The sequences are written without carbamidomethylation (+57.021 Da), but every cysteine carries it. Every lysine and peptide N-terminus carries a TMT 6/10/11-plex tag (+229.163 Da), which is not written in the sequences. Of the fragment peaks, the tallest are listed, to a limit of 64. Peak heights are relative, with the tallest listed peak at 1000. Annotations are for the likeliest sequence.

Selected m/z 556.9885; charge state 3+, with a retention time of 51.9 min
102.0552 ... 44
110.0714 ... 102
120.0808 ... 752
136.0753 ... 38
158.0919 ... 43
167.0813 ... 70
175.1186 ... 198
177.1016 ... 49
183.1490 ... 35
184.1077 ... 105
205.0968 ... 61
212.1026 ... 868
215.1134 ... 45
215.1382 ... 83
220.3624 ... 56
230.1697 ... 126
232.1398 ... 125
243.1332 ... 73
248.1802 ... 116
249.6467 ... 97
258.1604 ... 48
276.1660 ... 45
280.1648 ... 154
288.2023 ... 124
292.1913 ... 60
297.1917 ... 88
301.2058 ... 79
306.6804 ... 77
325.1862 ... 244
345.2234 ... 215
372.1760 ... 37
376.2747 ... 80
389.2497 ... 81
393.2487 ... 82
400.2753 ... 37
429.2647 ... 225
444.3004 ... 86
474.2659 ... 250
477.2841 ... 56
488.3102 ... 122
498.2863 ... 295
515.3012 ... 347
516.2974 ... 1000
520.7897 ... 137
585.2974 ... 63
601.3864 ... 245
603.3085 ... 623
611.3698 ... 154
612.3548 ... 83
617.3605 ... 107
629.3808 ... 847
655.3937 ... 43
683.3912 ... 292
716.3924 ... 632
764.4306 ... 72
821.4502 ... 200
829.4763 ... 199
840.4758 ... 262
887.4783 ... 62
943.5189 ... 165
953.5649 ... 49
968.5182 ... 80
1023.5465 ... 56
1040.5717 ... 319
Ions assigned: 175.1186 y1+, 232.1398 y2+, 345.2234 y3+, 474.2659 y4+, 603.3085 y5+, 716.3924 y6+, 829.4763 y7+, 943.5189 y8+, 1040.5717 y9+, 520.7897 y9++, 301.2058 b1+, 429.2647 b2+, 516.2974 b3+, 629.3808 b4+, 840.4758 b6+, 953.5649 b7+, 158.0919 y1-NH3+, 215.1134 y2-NH3+, 585.2974 y5-H2O+, 1023.5465 y9-NH3+, 498.2863 b3-H2O+, 611.3698 b4-H2O+, 612.3548 b4-NH3+, 601.3864 a4+, 184.1077 internal PN-CO, 212.1026 internal PN, 215.1382 internal LE-CO, 243.1332 internal LE, 325.1862 internal IPN, 372.1760 internal LEE, 102.0552 immonium E, 230.1697 tag ion
Possible peptides:
- AQSIPNILEEIGR | confident
Modified residues: only the fixed ones | Elemental formula: C70[13C]4H126N19[15N]O23 | Theoretical neutral mass: 1667.9409 Da | Mass error: +1.6 ppm | Intensity explained: 68% | Cleavages seen: 12 of 12 | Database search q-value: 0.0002 | From protein: Lysophospholipid acyltransferase family protein (E8L03_09035, A0ABX6NH81) | Position in protein: 347-359 | Organism: Oceanidesulfovibrio marinus | Neutral mass: 1667.944 Da

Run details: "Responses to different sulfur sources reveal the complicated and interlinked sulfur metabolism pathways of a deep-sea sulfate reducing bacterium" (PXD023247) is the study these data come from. Source species: Oceanidesulfovibrio marinus. Sample details: run type: fraction series; strain: CS1; material: cells. Digestion enzyme: trypsin. Mass spectrometer Q Exactive Plus, fragmentation HCD.